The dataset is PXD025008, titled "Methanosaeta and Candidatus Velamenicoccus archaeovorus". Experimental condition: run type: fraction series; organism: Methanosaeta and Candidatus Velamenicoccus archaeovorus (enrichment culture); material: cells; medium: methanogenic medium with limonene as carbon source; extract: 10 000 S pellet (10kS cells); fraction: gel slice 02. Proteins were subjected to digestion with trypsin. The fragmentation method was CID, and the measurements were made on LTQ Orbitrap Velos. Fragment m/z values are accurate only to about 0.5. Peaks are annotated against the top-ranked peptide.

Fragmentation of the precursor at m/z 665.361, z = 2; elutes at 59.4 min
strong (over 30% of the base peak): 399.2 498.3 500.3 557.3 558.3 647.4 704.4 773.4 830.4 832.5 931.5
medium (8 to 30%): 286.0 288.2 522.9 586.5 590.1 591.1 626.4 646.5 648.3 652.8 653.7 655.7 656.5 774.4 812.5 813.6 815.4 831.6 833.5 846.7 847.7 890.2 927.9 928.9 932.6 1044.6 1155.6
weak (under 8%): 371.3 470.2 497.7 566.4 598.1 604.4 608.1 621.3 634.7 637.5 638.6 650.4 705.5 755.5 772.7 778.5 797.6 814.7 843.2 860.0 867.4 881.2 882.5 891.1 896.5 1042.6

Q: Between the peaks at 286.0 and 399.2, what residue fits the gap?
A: The spacing of 113.2 matches leucine or isoleucine (L/I), whose residue mass is 113.1.

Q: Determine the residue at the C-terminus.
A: R = arginine.

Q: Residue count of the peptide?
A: 12 amino acid residues.

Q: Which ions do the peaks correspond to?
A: 286.0 is b3+ | 288.2 is y2+ | 371.3 is a4+ | 399.2 is b4+ | 470.2 is a5+ | 498.3 is b5+ | 500.3 is y4+ | 522.9 is y9++ | 557.3 is y5+ | 558.3 is y5+ isotope | 626.4 is b6+ | 656.5 is p-H2O++ | 704.4 is y6+ | 705.5 is y6+ isotope | 755.5 is b7-H2O+ | 773.4 is b7+ | 774.4 is b7+ isotope | 812.5 is b8-H2O+ | 815.4 is y7-NH3+ | 830.4 is b8+ | 831.6 is b8+ isotope | 832.5 is y7+ | 833.5 is y7+ isotope | 931.5 is y8+ | 932.6 is y8+ isotope | 1042.6 is b10+ | 1044.6 is y9+ | 1155.6 is b11+

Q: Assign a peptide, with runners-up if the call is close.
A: DVALVQFGPDIR
Probability correct: 99%

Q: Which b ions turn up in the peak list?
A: b3, b4, b5, b6, b7, b8, b10 and b11.

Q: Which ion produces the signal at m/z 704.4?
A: The ion observed at m/z 704.4 is y6+. It represents the last 6 residues (FGPDIR), charge 1+.